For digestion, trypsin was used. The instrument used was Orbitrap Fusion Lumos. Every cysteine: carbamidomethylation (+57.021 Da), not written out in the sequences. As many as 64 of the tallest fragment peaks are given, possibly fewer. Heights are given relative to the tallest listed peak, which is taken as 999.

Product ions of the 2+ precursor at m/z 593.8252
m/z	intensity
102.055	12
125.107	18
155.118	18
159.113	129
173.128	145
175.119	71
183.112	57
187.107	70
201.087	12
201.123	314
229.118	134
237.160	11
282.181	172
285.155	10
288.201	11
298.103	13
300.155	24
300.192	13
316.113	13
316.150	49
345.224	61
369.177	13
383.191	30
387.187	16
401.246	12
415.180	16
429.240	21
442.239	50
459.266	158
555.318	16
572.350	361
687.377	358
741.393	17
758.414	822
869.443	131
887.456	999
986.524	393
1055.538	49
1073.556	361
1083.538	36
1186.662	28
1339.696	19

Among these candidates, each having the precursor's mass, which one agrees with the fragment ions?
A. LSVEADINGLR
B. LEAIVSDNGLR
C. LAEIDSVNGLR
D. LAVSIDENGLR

A, that is, LSVEADINGLR.

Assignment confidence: near certain
Peak labels: 175.119 = y1, 288.201 = y2, 345.224 = y3, 459.266 = y4, 572.350 = y5, 687.377 = y6, 758.414 = y7, 887.456 = y8, 986.524 = y9, 1073.556 = y10, 201.123 = b2, 300.192 = b3, 442.239 = y4-NH3, 741.393 = y7-NH3, 869.443 = y8-H2O, 1055.538 = y10-H2O, 183.112 = b2-H2O, 282.181 = b3-H2O, 173.128 = a2, 159.113 = internal-SV-CO, 187.107 = internal-SV, 201.087 = internal-EA, 229.118 = internal-VE, 285.155 = internal-ING, 298.103 = internal-EAD-H2O, 300.155 = internal-VEA, 316.113 = internal-EAD, 316.150 = internal-SVE, 387.187 = internal-SVEA, 415.180 = internal-VEAD, 102.055 = immonium E